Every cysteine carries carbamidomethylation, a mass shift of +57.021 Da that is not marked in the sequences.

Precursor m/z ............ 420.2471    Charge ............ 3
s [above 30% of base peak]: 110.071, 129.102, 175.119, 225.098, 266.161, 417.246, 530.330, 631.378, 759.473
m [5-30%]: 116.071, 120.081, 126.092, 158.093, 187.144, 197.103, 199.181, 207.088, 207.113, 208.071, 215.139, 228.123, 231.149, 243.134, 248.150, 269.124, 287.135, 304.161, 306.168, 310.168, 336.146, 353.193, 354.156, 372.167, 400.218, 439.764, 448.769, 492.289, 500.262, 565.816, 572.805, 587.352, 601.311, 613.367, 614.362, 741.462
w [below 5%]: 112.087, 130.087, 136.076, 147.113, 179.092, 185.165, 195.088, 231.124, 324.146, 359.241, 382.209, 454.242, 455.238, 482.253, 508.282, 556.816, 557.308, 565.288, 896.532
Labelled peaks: 175.119 = y1, 304.161 = y2, 417.246 = y3, 530.330 = y4, 631.378 = y5, 759.473 = y6, 896.532 = y7, 448.769 = y7²⁺, 492.289 = y8²⁺, 565.816 = y9²⁺, 500.262 = b4, 158.093 = y1-NH3, 287.135 = y2-NH3, 400.218 = y3-NH3, 613.367 = y5-H2O, 741.462 = y6-H2O, 439.764 = y7-H2O²⁺, 556.816 = y9-H2O²⁺, 557.308 = y9-NH3²⁺, 482.253 = b4-H2O, 306.168 = b5-NH3²⁺, 187.144 = internal TL-CO, 197.103 = internal SH-CO, 207.088 = internal SH-H2O, 215.139 = internal TL, 225.098 = internal SH, 243.134 = internal LE, 266.161 = internal HK, 353.193 = internal SHK, 354.156 = internal FSH-H2O, 372.167 = internal FSH, 454.242 = internal SHKT, 110.071 = immonium H, 112.087 = immonium R-NH3, 120.081 = immonium F
Shortlist:
1. KFSHKTLLER	0.99
Formula: C57H95N17O15 | Precursor error: +0.1 ppm | Backbone bonds with an ion: 9 of 9 | Neutral mass: 1257.719 Da

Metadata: Note that fragmentation was by HCD. Material: synthetic peptides.